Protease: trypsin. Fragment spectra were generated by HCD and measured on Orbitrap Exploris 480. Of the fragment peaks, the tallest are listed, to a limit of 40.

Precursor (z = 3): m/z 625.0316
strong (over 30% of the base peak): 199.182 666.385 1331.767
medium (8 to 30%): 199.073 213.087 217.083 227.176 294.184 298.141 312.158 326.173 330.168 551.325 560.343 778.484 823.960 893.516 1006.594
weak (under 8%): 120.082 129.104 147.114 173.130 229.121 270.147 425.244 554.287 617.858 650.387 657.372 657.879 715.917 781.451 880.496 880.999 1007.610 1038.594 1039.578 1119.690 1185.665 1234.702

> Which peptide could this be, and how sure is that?
IIDTVPDLIDKVSGLFK (confidence 0.99)

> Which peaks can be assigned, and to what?
ion	m/z
y1	147.114
y2	294.184
y5	551.325
y6	650.387
y7	778.484
y8	893.516
y9	1006.594
y10	1119.690
y10^2	560.343
y11	1234.702
y11^2	617.858
y12	1331.767
y12^2	666.385
y13^2	715.917
y15^2	823.960
y16^2	880.496
b2	227.176
y1-H2O	129.104
y12-H2O^2	657.372
y12-NH3^2	657.879
b4-H2O	425.244
b15-H2O^2	781.451
a2	199.182
internal DT-H2O	199.073
internal PD	213.087
internal DT	217.083
internal ID	229.121
internal VPD	312.158
internal PDL	326.173
internal IDT	330.168
internal PDLID	554.287
F immonium	120.082
y16^2 13C	880.999

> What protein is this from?
Spore_ytfJ: sporulation protein YtfJ (DEACI_2572, A0A8S0X5Z0), residues 116 to 132.

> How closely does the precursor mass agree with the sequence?
Taking 625.0275 as the calculated m/z, the error equals +6.5 ppm.